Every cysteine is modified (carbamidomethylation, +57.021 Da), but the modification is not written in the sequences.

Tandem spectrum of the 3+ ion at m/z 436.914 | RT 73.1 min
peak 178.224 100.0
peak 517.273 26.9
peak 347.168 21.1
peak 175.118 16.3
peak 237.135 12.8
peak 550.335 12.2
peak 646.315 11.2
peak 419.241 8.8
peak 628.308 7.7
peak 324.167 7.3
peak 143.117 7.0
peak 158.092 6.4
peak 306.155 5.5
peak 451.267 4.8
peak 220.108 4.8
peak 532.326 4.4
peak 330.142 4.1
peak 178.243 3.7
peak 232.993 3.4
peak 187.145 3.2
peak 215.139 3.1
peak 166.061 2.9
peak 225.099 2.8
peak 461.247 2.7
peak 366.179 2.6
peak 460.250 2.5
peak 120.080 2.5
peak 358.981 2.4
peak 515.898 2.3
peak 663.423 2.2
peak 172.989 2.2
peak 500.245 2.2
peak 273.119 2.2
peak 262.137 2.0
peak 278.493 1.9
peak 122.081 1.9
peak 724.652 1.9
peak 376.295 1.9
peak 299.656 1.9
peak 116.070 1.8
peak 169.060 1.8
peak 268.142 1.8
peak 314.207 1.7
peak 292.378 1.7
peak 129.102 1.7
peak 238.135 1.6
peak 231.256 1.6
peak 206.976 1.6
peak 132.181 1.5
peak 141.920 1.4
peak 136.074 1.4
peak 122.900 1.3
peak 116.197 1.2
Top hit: VHSLLLEGLGDR
Confidence: 99%
Other possibilities: none in contention
Modified residues: none; Formula: C57H97N17O18; Calculated mass: 1307.7197 Da; Intensity explained: 48%; Stretches of unproven order: V1-H2, G10-D11
Interpreted peaks: 158.09 [y1-NH3], 175.12 [y1], 225.10 [internal-HS], 237.14 [b2], 273.12 [y2-NH3], 306.16 [b3-H2O], 314.21 [internal-SLL], 324.17 [b3], 330.14 [y3-NH3], 347.17 [y3], 419.24 [b4-H2O], 451.27 [internal-HSLL], 460.25 [y4], 500.25 [y5-NH3], 517.27 [y5], 532.33 [b5-H2O], 550.34 [b5], 628.31 [y6-H2O], 646.32 [y6], 663.42 [b6]

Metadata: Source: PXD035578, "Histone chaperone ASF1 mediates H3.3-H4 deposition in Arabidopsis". The biological material was derived from Arabidopsis thaliana. Experimental condition: strain: Col-0; method: IP-MS, 140 min gradient, Orbitrap. Enzymatic digestion was performed using trypsin. Fragmentation mode: HCD.